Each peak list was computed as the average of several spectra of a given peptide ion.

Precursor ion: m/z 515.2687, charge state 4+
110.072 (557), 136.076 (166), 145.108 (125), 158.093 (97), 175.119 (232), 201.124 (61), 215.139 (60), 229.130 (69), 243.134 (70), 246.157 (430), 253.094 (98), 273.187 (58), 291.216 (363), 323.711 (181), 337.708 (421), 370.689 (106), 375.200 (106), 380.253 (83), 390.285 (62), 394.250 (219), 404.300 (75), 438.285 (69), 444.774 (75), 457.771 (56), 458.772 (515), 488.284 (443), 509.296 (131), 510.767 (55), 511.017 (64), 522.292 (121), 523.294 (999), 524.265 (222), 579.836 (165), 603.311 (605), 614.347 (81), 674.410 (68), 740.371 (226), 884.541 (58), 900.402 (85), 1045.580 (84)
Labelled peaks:
175.119 y1+
246.157 y2+
375.200 y3+
488.284 y4+
603.311 y5+
740.371 y6+
370.689 y6++
900.402 y7+
273.187 b2++
674.410 b3+
337.708 b3++
394.250 b4++
458.772 b5++
1045.580 b6+
523.294 b6++
579.836 b7++
524.265 b10+++
158.093 y1-NH3+
229.130 y2-NH3+
510.767 parent-H2O++++
511.017 parent-NH3++++
215.139 internal EL-CO
243.134 internal EL
253.094 internal HD
110.072 H immonium
145.108 tag ion
Proposed peptide: (+144.10)-K(+144.10)QELEEIC(+57.02)HDLEAR
Match probability: 0.99
Modifications: an iTRAQ 4-plex tag on the N-terminus, an iTRAQ 4-plex tag on K1 and carbamidomethylation on C8
Molecular formula: C81[13C]6H144N24[15N]2O29S
Matched intensity: 80%
Bonds covered: 12 of 13
Residues whose order the peaks leave open: K1-Q2

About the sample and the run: Organism: Plasmodium falciparum. The spectra were recorded with HCD fragmentation.